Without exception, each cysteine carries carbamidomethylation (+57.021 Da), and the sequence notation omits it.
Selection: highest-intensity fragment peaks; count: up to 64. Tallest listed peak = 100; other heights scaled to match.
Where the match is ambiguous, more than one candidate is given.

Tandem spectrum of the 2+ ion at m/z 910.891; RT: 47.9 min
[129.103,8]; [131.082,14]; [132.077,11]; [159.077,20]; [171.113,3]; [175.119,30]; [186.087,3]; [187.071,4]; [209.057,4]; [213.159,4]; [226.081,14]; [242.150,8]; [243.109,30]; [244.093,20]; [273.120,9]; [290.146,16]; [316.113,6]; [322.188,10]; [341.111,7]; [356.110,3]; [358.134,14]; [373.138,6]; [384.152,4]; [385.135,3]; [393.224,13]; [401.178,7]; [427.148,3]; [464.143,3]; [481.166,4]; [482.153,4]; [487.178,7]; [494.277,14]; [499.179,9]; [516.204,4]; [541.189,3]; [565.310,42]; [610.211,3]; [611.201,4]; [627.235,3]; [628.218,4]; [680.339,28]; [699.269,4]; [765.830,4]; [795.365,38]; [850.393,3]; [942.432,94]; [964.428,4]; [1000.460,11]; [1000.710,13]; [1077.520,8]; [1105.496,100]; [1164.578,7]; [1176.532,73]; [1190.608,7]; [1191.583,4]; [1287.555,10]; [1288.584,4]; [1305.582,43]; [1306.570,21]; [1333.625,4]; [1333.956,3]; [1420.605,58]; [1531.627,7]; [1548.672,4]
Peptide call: SANQDEAYFDDATAFR [99%]
Modifications: none
Chemical formula: C78H109N21O30
Calculated monoisotopic mass: 1819.7649 Da
Backbone bonds with an ion: 14 of 15
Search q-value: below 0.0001
Species: Frankia alni
Stretches of unproven order: S1-A2
What each peak is: 131.082: a2 | 159.077: b2 | 175.119: y1 | 186.087: internal-AN | 187.071: internal-DA | 243.109: internal-NQ | 244.093: internal-QD | 273.120: b3 | 316.113: internal-DEA | 322.188: y2 | 358.134: internal-NQD | 373.138: internal-QDE | 384.152: b4-NH3 | 393.224: y3 | 401.178: b4 | 487.178: internal-NQDE | 494.277: y4 | 499.179: b5-NH3 | 516.204: b5 | 565.310: y5 | 627.235: b6-H2O | 628.218: b6-NH3 | 680.339: y6 | 765.830: y13-H2O^2 | 795.365: y7 | 942.432: y8 | 1105.496: y9 | 1176.532: y10 | 1287.555: y11-H2O | 1305.582: y11 | 1420.605: y12 | 1531.627: y13-NH3 | 1548.672: y13
Probably mixed in: SAGVDSIILNSSGEVSER (2+), giving 850.393: y8 | 964.428: y9 | 1077.520: y10 | 1190.608: y11

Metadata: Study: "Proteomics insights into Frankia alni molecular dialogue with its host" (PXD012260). Taxon: Frankia alni ACN14a. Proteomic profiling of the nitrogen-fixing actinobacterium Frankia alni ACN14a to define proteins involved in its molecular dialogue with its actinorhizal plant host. Recorded for this sample: strain: ACN14a. The proteins underwent trypsin digestion. Measurements were performed with Q Exactive as the instrument.